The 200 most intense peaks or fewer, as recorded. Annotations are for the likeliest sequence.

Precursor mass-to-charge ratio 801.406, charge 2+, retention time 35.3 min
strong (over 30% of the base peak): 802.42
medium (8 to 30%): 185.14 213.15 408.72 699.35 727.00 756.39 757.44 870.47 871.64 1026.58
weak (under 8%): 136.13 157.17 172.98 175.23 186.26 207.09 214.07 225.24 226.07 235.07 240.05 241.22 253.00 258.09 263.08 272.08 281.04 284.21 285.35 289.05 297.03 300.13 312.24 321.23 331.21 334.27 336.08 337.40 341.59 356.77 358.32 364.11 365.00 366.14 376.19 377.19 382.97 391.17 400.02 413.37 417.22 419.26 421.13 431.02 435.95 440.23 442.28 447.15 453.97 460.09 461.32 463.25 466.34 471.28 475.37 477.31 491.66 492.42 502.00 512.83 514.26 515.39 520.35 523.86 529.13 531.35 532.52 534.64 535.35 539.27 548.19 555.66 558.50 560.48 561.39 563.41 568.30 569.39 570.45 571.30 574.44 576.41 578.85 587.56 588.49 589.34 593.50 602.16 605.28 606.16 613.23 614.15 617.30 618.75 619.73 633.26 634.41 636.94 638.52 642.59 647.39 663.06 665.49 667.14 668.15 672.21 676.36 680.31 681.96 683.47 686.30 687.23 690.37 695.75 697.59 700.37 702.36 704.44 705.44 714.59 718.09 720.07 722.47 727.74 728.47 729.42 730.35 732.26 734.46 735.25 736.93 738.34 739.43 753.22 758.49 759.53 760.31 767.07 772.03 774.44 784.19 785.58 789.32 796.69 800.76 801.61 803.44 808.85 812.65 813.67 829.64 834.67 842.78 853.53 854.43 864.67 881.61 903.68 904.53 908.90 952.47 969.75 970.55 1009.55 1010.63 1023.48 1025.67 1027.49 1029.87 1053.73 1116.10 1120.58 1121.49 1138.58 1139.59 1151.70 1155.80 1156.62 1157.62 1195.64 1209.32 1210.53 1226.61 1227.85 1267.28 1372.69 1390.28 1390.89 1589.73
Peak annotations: y1+ (175.23), y3+ (417.22), y4+ (531.35), y6+ (699.35), y7+ (756.39), y8+ (870.47), y8++ (435.95), y10+ (1026.58), y12+ (1226.61), b2+ (213.15), b3+ (376.19), b4+ (447.15), b5+ (576.41), b6+ (633.26), b7+ (732.26), y1-H2O+ (157.17), y9-NH3+ (952.47), y11-NH3+ (1138.58), b3-H2O+ (358.32), a2+ (185.14), a4+ (419.26), a7+ (704.44), Imm-Y (136.13), y6+ isotope (700.37), y7+ isotope (757.44), y8+ isotope (871.64)
Sequence: IVYAEGVNGPANQNR (confident, 99%)
Modifications: none
Formula: C68H108N22O23
Theoretical neutral mass: 1600.7958 Da
Share of listed intensity explained: 26%
Bond coverage: 11 of 14
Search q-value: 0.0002
Order not fixed by the main ion series: I1-V2, P10-A11, Q13-N14

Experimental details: Biological source: Methylorubrum extorquens PA1. The protein sample was treated with trypsin for digestion. For these measurements the instrument was Orbitrap Fusion and fragmentation was done by HCD. Fragment m/z values are accurate only to about 0.5.